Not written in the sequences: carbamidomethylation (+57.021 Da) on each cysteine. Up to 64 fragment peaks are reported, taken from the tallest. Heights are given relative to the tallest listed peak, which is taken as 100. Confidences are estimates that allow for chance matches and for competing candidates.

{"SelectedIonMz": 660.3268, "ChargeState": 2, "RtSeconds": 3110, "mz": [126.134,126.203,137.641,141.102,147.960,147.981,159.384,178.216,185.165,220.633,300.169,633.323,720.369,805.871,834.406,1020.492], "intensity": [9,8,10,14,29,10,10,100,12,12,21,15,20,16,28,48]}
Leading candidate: LWWNSSEK(+114.04)R
Confidence in the match: 99%
Other contenders: none close
PTMs: a diglycine remnant of ubiquitin on K8
Theoretical neutral mass: 1318.6418 Da
Explained intensity: 36%
Bonds covered: 4 of 8
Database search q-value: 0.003
From protein: E3 ubiquitin-protein ligase listerin (LTN1, O94822)
Neutral mass: 1318.639 Da
Stretches of unproven order: L1-W2, S6-R9
Fragment annotation: b(2) 300.169 | y(4) 633.323 | y(5) 720.369 | y(6) 834.406 | y(7) 1020.492

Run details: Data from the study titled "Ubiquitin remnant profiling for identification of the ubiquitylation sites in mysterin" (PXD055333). Material from Homo sapiens was analysed. Recorded for this sample: strain: HEK293T; material: cells; extract: K-ε-GG ubiquitin remnant peptide enrichment. Digestion was done with trypsin. Instrument = Orbitrap Fusion Lumos; fragmentation = HCD.